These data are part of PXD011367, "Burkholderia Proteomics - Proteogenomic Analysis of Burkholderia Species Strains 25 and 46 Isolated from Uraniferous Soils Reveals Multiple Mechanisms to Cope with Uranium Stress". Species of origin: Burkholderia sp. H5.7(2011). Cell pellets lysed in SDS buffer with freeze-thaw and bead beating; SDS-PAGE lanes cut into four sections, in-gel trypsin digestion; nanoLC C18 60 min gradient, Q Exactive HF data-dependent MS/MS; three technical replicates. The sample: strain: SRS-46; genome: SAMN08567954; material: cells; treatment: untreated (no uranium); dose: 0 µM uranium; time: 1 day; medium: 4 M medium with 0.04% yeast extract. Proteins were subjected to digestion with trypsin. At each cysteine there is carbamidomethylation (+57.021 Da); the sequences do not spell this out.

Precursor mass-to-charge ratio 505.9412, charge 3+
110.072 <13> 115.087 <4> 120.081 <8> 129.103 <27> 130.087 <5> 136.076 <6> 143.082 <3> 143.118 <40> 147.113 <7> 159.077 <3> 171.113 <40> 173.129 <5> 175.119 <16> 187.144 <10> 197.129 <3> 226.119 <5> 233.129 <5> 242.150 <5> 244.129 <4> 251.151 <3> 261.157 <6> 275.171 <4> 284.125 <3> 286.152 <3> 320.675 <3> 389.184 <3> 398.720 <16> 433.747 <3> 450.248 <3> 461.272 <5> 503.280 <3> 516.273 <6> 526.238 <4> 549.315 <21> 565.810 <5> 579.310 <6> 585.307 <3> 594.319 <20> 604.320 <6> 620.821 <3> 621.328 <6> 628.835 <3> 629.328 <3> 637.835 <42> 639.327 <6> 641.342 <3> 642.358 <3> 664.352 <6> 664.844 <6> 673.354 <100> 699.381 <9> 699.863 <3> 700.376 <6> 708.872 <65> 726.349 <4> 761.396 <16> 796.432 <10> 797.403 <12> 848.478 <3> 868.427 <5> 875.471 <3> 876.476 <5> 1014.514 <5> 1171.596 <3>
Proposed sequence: VAASGVNRPDVFQR
How sure: 0.99
Molecular formula: C65H106N22O20
Monoisotopic mass: 1514.7954 Da
Error: +4.2 ppm
Explained intensity: 65%
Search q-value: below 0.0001
Neutral mass: 1514.802 Da
Labelled peaks: {"673.354": "y12^2+", "708.872": "y13^2+", "637.835": "y11^2+", "171.113": "b2", "143.118": "a2", "549.315": "y4", "594.319": "y10^2+", "175.119": "y1", "761.396": "y6", "120.081": "Imm-F", "516.273": "y8^2+", "664.844": "y12-17^2+", "226.119": "internal-SGV-18", "242.150": "b3", "565.810": "y9^2+", "1014.514": "y8-17", "115.087": "internal-AA-28", "244.129": "internal-SGV", "699.863": "y13-18^2+", "159.077": "internal-AS", "629.328": "y11-17^2+", "143.082": "internal-AA", "628.835": "y11-18^2+", "286.152": "y2-17", "450.248": "y3"}
Probable second peptide in the scan: YRNIGISAHIDAGK, charge 3, m/z 505.61; its peaks: y1 147.113, y3 275.171, y5 503.280, b5 604.320, b8 875.471